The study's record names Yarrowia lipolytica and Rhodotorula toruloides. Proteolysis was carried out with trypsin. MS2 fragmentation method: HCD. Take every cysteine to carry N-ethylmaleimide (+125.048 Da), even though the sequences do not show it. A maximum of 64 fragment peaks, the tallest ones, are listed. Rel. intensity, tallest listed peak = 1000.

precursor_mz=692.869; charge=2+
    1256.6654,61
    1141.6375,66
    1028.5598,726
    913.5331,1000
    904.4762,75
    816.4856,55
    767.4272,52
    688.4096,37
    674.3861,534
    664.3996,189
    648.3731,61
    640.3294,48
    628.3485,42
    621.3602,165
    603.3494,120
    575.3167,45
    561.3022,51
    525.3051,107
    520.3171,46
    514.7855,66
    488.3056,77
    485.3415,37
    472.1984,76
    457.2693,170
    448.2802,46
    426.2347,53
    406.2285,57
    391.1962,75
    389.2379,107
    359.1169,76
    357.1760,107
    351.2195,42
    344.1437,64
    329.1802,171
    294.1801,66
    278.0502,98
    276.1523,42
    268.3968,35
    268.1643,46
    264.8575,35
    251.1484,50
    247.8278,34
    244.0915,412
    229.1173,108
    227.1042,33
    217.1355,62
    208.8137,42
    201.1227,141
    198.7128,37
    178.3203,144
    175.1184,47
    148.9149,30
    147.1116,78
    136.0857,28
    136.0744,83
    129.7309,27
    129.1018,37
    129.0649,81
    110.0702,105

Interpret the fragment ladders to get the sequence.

The precursor m/z of 692.869 at charge 2+ translates to a neutral mass of 1383.723 Da.

We read the y series from the C-terminus, starting from water plus a proton (19.018):
y1 147.1116: +128.0938 = K
y2 276.1523: +129.0407 = E
y3 389.2379: +113.0856 = L/I
y4 488.3056: +99.0677 = V
y? 816.4856: +328.1800 = a gap, not read here
y? 913.5331: +97.0475 = P
y? 1028.5598: +115.0267 = D
y? 1141.6375: +113.0777 = L/I
y? 1256.6654: +115.0279 = D
The whole peptide (MH+) lies 128.07 above the last y ion, matching possibly Q, or A + G

From a start of one proton (1.007), the b ions read from the N-terminal end:
b? 129.0649: +128.0576 = possibly Q, or A + G
b? 244.0915: +115.0266 = D
b? 357.1760: +113.0845 = L/I
b? 472.1984: +115.0224 = D

So far the sequence reads [128.0576 Da]DLDP[328.1800 Da]VLEK, with masses in place of the unread parts. Any L could be I.

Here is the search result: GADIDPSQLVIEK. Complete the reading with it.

GA weighs 128.059, for the gap of 128.0576.
SQL weighs 328.175, for the gap of 328.1800.
The peptide's calculated mass is 1383.725 Da.

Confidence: 0.99
Assignments: 129.0649 = b2+; 129.1018 = y1-H2O+; 147.1116 = y1+; 201.1227 = internal DI-CO; 229.1173 = internal DI; 244.0915 = b3+; 276.1523 = y2+; 329.1802 = a4+; 344.1437 = internal DID; 357.1760 = b4+; 389.2379 = y3+; 426.2347 = internal PSQL; 457.2693 = y8++; 472.1984 = b5+; 488.3056 = y4+; 514.7855 = y9++; 816.4856 = y7+; 913.5331 = y8+; 1028.5598 = y9+; 1141.6375 = y10+; 1256.6654 = y11+